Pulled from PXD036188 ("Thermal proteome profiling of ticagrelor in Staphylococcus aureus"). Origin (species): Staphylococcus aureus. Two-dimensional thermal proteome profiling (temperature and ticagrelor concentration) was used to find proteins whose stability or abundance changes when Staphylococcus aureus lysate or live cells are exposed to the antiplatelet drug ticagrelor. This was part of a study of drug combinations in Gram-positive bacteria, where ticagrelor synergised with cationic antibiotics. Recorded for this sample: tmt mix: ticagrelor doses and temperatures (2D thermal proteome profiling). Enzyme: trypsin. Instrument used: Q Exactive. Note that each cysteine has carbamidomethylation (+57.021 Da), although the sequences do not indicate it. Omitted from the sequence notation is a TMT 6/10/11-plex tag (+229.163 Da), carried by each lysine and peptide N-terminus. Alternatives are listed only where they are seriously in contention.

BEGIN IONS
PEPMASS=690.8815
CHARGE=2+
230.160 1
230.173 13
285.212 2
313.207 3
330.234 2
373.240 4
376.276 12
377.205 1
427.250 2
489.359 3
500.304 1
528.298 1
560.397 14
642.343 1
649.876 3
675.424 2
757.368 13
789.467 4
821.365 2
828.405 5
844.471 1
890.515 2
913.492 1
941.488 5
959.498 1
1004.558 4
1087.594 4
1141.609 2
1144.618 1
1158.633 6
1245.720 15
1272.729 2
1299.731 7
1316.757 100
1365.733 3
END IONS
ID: M(ox)NTNDAIK
Match probability: 0.99
Elemental formula: C52[13C]8H103N13[15N]2O19S
Calculated mass: 1379.7484 Da
Explained intensity: 29%
Bond coverage: 7 of 7
Precursor neutral mass: 1379.748 Da
Stretches of unproven order: none
Assigned peaks:
560.397: y(3)+
757.368: b(5)-CH4SO+
376.276: y(1)+
828.405: b(6)-CH4SO+
941.488: b(7)-CH4SO+
789.467: y(5)+
1004.558: y(7)+
489.359: y(2)+
675.424: y(4)+
890.515: y(6)+
821.365: b(5)+
427.250: b(2)-CH4SO+
642.343: b(4)-CH4SO+
377.205: b(1)+
528.298: b(3)-CH4SO+